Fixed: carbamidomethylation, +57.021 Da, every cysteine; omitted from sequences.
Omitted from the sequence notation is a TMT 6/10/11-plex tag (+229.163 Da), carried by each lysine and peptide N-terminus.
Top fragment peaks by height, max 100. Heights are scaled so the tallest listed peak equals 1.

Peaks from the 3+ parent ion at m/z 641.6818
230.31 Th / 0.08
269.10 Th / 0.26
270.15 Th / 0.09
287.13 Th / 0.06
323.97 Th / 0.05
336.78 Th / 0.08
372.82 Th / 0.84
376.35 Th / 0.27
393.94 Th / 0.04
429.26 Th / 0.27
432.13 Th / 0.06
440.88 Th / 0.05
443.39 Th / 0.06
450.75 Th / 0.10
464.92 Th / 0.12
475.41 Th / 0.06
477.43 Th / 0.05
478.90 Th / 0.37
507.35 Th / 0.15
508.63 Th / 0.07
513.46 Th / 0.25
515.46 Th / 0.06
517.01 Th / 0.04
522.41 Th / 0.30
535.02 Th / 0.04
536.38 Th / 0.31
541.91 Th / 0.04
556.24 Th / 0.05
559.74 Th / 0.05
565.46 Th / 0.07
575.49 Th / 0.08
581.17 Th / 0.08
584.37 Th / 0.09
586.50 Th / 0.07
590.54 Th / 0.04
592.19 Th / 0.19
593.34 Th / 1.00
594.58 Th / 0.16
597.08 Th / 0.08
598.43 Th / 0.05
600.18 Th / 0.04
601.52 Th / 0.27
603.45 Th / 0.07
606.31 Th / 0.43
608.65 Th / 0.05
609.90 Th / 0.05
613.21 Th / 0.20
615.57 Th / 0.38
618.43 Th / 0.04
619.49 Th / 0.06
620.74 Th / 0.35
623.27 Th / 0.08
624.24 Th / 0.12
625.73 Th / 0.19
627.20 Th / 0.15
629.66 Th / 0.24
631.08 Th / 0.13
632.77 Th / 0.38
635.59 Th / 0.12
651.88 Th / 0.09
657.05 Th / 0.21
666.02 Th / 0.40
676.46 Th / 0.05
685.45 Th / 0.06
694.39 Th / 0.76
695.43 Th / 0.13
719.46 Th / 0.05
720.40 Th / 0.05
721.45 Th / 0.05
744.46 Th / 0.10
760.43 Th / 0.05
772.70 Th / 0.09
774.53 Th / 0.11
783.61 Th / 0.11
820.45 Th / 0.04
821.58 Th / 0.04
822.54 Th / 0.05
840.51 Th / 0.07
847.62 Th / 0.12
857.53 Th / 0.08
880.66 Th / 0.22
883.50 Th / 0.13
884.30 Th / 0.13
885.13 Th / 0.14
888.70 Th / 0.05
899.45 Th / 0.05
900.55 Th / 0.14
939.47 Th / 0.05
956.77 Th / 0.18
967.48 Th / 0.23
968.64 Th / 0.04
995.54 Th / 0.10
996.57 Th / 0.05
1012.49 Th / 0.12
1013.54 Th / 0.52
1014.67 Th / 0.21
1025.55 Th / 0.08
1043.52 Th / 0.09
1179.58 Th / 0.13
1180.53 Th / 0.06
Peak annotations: 376.35 = y1+; 536.38 = y2+; 593.34 = y3+; 694.39 = y4+; 880.66 = y5+; 440.88 = y5++; 967.48 = y6+; 1179.58 = y8+; 590.54 = y8++; 443.39 = b2+; 744.46 = b4+; 372.82 = b4++; 857.53 = b5+; 429.26 = b5++; 478.90 = b6++; 1043.52 = b7+; 522.41 = b7++; 615.57 = b8++; 666.02 = b9++; 774.53 = b11++; 676.46 = y4-H2O+; 840.51 = b5-NH3+; 513.46 = b7-H2O++; 606.31 = b8-H2O++; 657.05 = b9-H2O++; 601.52 = a3+; 695.43 = y4+ isotope; 968.64 = y6+ isotope; 1180.53 = y8+ isotope
Likeliest peptide: RGWDLVSWTGCK (confidence 99%)
Molecular formula: C81[13C]8H137N21[15N]2O22S | Intensity explained: 50% | Cleavages seen: 9 of 11 | Taxon: Saccharomyces cerevisiae | Observed mass: 1922.024 Da | Stretches of unproven order: R1-G2, W3-D4

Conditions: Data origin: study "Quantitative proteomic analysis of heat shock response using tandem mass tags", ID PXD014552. Organism of origin: Saccharomyces cerevisiae. Conditions of this sample: run type: fraction series; method: TMT 2-plex, multinotch SPS-MS3, Orbitrap Fusion; fraction: super-fraction 4. MS2 resolution: low (0.5 m/z tolerance).